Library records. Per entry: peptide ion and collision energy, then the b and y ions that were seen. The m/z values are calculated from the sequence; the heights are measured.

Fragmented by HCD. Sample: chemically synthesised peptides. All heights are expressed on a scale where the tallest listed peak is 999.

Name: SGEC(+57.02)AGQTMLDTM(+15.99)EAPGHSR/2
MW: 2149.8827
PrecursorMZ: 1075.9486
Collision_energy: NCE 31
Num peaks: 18
175.119 35 y1
262.151 251 y2
274.103 44 b3
434.134 56 b4
505.171 78 b5
553.284 999 y5
624.321 307 y6
690.251 64 b7
753.364 142 y7
791.299 54 b8
823.867 60 y15^2
922.339 53 b9
1001.447 319 y9
1116.474 229 y10
1229.558 194 y11
1360.598 142 y12
1461.646 192 y13
1646.726 53 y15

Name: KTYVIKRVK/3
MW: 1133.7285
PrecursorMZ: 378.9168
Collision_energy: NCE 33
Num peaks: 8
147.113 105 y1
371.769 109 y6^2
402.282 375 y3
453.300 216 y7^2
503.824 251 y8^2
530.377 865 y4
643.461 999 y5
742.530 852 y6

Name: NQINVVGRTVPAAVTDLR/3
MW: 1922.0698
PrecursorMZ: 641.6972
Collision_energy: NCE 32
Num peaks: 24
175.119 64 y1
243.109 571 b2
288.203 688 y2
356.193 142 b3
403.230 13 y3
421.740 228 y8^2
441.251 47 b8^2
470.236 32 b4
491.775 41 b9^2
504.278 78 y4
569.304 48 b5
603.346 64 y5
628.359 118 y12^2
674.383 167 y6
677.894 240 y13^2
727.428 133 y14^2
745.420 122 y7
784.449 695 y15^2
840.991 755 y16^2
842.473 999 y8
881.495 9 b8
982.543 44 b9
1042.589 15 y10
1081.611 144 b10

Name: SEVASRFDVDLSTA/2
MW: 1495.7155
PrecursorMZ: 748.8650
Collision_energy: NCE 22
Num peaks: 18
191.103 736 y2
217.082 227 b2
278.135 498 y3
316.150 215 b3
389.198 80 b7^2
391.219 92 y4
506.246 188 y5
553.759 421 b10^2
610.301 552 b11^2
630.321 119 b6
653.817 467 b12^2
704.341 293 b13^2
892.416 280 b8
991.484 590 b9
1106.511 568 b10
1181.580 145 y11
1219.595 999 b11
1306.627 668 b12

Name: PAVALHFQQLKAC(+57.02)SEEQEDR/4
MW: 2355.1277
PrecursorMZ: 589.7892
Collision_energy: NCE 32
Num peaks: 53
169.097 918 b2
175.119 519 y1
268.166 215 b3
274.127 28 y4^2
290.146 461 y2
295.176 447 b6^2
339.203 269 b4
368.711 88 b7^2
419.188 253 y3
432.740 92 b8^2
435.587 28 b12^3
452.287 251 b5
488.931 31 b13^3
496.769 205 b9^2
517.942 10 b14^3
526.701 69 y8^2
547.247 479 y4
553.311 81 b10^2
560.956 67 b15^3
562.220 8 y9^2
589.346 252 b6
603.970 74 b16^3
617.359 30 b11^2
626.267 201 y10^2
635.623 483 y15^3
646.656 11 b17^3
652.877 37 b12^2
673.318 200 y16^3
676.290 549 y5
682.809 144 y11^2
689.670 16 b18^3
696.997 445 y17^3
730.020 956 y18^3
732.893 14 b13^2
736.414 47 b7
746.838 146 y12^2
753.699 999 y19^3
805.332 264 y6
810.868 193 y13^2
840.930 28 b15^2
864.473 48 b8
884.402 596 y14^2
892.364 495 y7
905.451 39 b16^2
952.931 316 y15^2
992.531 75 b9
1009.473 87 y16^2
1044.992 109 y17^2
1052.395 314 y8
1123.432 464 y9
1251.527 115 y10
1364.611 35 y11
1492.670 9 y12

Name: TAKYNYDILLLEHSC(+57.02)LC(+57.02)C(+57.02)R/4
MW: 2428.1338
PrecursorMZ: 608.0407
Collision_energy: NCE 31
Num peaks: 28
173.092 101 b2
175.119 64 y1
301.187 39 b3
335.150 53 y2
371.182 11 b6^2
428.695 223 b7^2
464.250 56 b4
485.237 34 b8^2
495.180 130 y3
496.697 439 y7^2
561.218 186 y8^2
578.293 147 b5
617.760 564 y9^2
674.302 999 y10^2
730.844 761 y11^2
741.357 87 b6
753.024 43 y17^3
768.295 166 y5
787.386 202 y12^2
844.899 117 y13^2
855.327 440 y6
856.384 722 b7
969.468 246 b8
992.386 244 y7
1082.552 51 b9
1121.428 144 y8
1234.513 64 y9
1347.597 16 y10

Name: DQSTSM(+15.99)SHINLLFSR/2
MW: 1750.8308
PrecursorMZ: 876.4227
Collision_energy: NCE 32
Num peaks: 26
175.119 276 y1
244.093 823 b2
262.151 365 y2
331.125 235 b3
409.219 702 y3
500.290 89 y8^2
522.303 445 y4
543.806 77 y9^2
617.324 86 y10^2
635.388 254 y5
660.840 248 y11^2
749.430 999 y6
754.880 334 y13^2
818.909 146 y14^2
862.515 688 y7
890.331 198 b8
999.573 506 y8
1003.415 103 b9
1086.605 657 y9
1117.458 89 b10
1230.542 91 b11
1233.641 97 y10
1320.673 167 y11
1343.626 103 b12
1421.721 90 y12
1508.753 88 y13

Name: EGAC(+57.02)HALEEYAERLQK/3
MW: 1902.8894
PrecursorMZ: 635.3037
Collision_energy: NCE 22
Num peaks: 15
147.113 409 y1
187.071 104 b2
272.682 121 y4^2
372.722 150 y6^2
454.253 603 y7^2
518.775 378 y8^2
583.296 197 y9^2
673.399 171 y5
675.357 458 y11^2
743.886 959 y12^2
815.370 337 b14^2
823.901 915 y13^2
859.420 591 y14^2
879.399 999 b15^2
997.404 176 b9

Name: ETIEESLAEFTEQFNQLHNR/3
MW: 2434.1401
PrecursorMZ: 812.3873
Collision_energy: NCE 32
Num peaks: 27
175.119 322 y1
231.098 720 b2
289.162 708 y2
344.182 123 b3
426.221 999 y3
464.741 85 y7^2
473.224 159 b4
539.305 488 y4
593.292 100 y9^2
643.815 294 y10^2
667.363 213 y5
717.350 540 y11^2
781.406 607 y6
781.871 411 y12^2
817.390 799 y13^2
873.932 379 y14^2
917.448 607 y15^2
928.475 685 y7
981.969 533 y16^2
1046.490 539 y17^2
1056.533 645 y8
1103.032 148 y18^2
1185.576 515 y9
1286.624 660 y10
1433.692 437 y11
1562.735 287 y12
1633.772 233 y13